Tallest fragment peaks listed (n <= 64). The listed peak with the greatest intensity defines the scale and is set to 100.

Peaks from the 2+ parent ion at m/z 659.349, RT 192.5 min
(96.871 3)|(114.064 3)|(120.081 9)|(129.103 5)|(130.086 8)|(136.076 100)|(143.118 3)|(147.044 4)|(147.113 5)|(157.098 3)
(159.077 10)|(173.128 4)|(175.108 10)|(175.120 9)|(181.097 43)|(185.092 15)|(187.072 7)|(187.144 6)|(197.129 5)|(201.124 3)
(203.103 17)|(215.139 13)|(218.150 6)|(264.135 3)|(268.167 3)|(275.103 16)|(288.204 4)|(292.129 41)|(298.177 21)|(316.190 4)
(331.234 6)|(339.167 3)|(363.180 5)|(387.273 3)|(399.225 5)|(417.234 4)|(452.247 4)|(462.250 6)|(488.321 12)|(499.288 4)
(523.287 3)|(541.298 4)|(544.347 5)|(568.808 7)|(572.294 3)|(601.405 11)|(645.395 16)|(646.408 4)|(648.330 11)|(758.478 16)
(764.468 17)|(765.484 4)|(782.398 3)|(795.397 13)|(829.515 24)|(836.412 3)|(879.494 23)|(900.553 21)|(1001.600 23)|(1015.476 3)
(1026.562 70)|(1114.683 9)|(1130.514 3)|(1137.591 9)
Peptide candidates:
  YQFDYLTVLR (0.99)
Theoretical neutral mass: 1316.6765 Da
Matched intensity: 49%
Bonds covered: 8 of 9
Residues whose order the peaks leave open: Y1-Q2
Peak assignments:
| m/z | ion |
|---|---|
| 120.081 | imm F |
| 136.076 | imm Y |
| 173.128 | internal TV-CO |
| 175.120 | y(1) |
| 187.144 | internal LT-CO |
| 197.129 | internal LT-H2O |
| 201.124 | internal TV |
| 215.139 | internal LT |
| 264.135 | a(2) |
| 275.103 | b(2)-NH3 |
| 288.204 | y(2) |
| 292.129 | b(2) |
| 387.273 | y(3) |
| 488.321 | y(4) |
| 568.808 | y(9)-H2O++ |
| 601.405 | y(5) |
| 764.468 | y(6) |
| 879.494 | y(7) |
| 1026.562 | y(8) |
| 1137.591 | y(9)-NH3 |
Likely interfering peptide: TTLTAAITNVLAK (2+), giving y(1) 147.113, b(2) 203.103, y(2) 218.150, y(3) 331.234, b(4) 417.234, y(5) 544.347, y(6) 645.395, y(7) 758.478, y(8) 829.515, y(9) 900.553, y(10) 1001.600, y(11) 1114.683

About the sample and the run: The sample: organism: Synechococcus; treatment: cyanophage infection. Protease: trypsin. Fragment spectra were generated by HCD and measured on Q Exactive.